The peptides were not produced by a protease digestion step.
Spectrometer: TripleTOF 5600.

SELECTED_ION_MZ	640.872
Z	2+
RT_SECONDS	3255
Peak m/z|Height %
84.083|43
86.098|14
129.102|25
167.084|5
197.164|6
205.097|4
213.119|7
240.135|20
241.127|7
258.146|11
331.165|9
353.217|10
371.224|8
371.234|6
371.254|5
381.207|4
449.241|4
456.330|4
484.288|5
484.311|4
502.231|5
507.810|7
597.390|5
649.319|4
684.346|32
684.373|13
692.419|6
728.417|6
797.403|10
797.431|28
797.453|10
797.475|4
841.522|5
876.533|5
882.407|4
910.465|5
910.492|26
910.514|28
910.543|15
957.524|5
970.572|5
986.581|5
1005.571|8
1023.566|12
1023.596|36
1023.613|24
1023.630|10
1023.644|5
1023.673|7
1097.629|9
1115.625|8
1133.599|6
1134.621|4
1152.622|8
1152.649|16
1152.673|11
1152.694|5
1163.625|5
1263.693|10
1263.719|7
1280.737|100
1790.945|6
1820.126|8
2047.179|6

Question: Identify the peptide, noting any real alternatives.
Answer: KEILLGRGFTF - firm

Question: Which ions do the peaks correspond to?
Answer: 684.346 is y6, 797.431 is y7, 910.514 is y8, 1023.596 is y9, 1152.649 is y10, 258.146 is b2, 371.224 is b3, 484.311 is b4, 597.390 is b5, 507.810 is b9++, 1005.571 is y9-H2O, 1134.621 is y10-H2O, 240.135 is b2-H2O, 353.217 is b3-H2O, 1097.629 is b10-H2O, 1280.737 is prec, 86.098 is Imm-L/I

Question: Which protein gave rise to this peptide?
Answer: Signal transducer and activator of transcription 6 (STAT6, P42226), residues 504 to 514.

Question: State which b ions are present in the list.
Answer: b2, b3, b4, b5 and b9.

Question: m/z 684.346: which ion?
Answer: m/z 684.346: y6, the last 6 residues (GRGFTF), charge 1+.